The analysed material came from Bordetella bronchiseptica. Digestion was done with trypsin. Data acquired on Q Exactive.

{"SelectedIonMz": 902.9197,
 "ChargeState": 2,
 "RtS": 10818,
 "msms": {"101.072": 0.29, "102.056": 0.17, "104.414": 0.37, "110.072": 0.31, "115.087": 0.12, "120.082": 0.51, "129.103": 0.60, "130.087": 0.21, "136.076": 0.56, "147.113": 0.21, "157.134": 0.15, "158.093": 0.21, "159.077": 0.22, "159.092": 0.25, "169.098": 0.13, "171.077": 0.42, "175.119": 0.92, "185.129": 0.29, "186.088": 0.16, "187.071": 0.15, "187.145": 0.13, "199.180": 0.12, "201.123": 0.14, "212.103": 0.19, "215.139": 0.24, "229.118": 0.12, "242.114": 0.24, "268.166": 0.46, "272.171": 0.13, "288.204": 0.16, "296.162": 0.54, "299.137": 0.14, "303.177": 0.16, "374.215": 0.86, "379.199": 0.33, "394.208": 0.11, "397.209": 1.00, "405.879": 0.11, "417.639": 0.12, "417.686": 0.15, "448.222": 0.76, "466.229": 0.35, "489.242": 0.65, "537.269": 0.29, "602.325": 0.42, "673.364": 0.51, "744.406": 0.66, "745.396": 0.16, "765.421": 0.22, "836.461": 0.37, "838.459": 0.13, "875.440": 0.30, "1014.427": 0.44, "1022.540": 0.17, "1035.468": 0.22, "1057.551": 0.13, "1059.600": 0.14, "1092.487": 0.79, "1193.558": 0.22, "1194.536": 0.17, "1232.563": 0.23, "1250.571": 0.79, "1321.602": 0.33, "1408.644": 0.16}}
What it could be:
  (-17.03)-QAITSAGTGC(+57.02)MAALDAQR 99%
Modifications: cyclisation to pyroglutamate on the N-terminus and carbamidomethylation on C10
Elemental formula: C72H121N23O27S2
Error: +0.3 ppm
Intensity explained: 60%
Backbone bonds with an ion: 15 of 17
From protein: Thioredoxin reductase (trxB_1, A0ABR4RLZ0)
Organism: Bordetella bronchiseptica
Neutral mass: 1803.825 Da
Order not fixed by the main ion series: Q1-I3
Ions assigned: 175.119 [y1] | 303.177 [y2] | 374.215 [y3] | 489.242 [y4] | 602.325 [y5] | 673.364 [y6] | 744.406 [y7] | 875.440 [y8] | 1035.468 [y9] | 1092.487 [y10] | 1193.558 [y11] | 1250.571 [y12] | 1321.602 [y13] | 1408.644 [y14] | 296.162 [b3] | 397.209 [b4] | 158.093 [y1-NH3] | 1232.563 [y12-H2O] | 379.199 [b4-H2O] | 466.229 [b5-H2O] | 537.269 [b6-H2O] | 268.166 [a3] | 157.134 [int AI-CO] | 159.077 [int SA] | 185.129 [int AI] | 187.071 [int DA] | 187.145 [int IT-CO] | 201.123 [int LD-CO] | 215.139 [int IT] | 229.118 [int LD] | 101.072 [immonium Q]